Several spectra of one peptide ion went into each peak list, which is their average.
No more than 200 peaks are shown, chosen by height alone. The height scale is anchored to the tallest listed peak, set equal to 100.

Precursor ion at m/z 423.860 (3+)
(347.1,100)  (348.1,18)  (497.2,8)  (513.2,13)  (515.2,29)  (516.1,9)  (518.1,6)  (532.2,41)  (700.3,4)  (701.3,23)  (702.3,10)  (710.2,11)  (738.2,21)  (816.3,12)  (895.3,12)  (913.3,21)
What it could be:
1) MAHPDGENATAR (prob. 90%)
Molecular formula: C50H80N18O19S | Calculated monoisotopic mass: 1268.5568 Da | Backbone bonds with an ion: 3 of 11 | Order taken from the database: M1-E7, N8-A9, A11-R12
Fragment annotation: y3 at 347.1, y5 at 532.2, y5-17 at 515.2, y7-17 at 701.3, y9-17 at 913.3, b7 at 738.2, b10^2+ at 513.2, y8-17 at 816.3, y7-17 isotope at 702.3, y5-17 isotope at 516.1, y7-18 at 700.3

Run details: Sample origin: Zea mays. Ions fragmented via HCD. Expect fragment mass errors of up to 0.5 m/z.